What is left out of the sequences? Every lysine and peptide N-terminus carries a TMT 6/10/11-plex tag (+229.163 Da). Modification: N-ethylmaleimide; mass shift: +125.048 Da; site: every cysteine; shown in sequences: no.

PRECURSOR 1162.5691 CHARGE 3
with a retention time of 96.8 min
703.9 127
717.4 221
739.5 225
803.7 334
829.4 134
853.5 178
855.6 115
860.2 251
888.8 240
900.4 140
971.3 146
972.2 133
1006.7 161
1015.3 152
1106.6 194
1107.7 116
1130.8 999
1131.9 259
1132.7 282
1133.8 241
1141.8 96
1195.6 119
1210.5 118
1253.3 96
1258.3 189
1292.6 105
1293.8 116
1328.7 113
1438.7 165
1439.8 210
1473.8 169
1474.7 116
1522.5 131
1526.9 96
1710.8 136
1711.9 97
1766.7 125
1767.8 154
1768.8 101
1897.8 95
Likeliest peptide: DSLGDFIEHYAQLGPSSPEQLAAGAEEGGGPR via the M+1 peak (moderate); else DSLGDFIEHYAQLGPSSPEQ(deam)LAAGAEEGGGPR (very weak); else DSLGDFIEHYAQ(deam)LGPSSPEQLAAGAEEGGGPR (very weak)
Identified fragments for the leading candidate: [(829.4, "y9"), (900.4, "y10"), (1438.7, "y15"), (855.6, "y18(2+)"), (1766.7, "y19"), (717.4, "b5"), (1106.6, "b8"), (703.9, "b10(2+)"), (739.5, "b11(2+)"), (803.7, "b12(2+)"), (860.2, "b13(2+)"), (888.8, "b14(2+)"), (1328.7, "b23(2+)"), (1195.6, "y13-NH3"), (1107.7, "b8 13C"), (1767.8, "y19 13C")]

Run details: Taxonomy: Mus musculus. The peptides result from digestion with trypsin. Fragment spectra were generated by CID and measured on LTQ Orbitrap Velos. Fragment masses are of low resolution, good to about 0.5 m/z.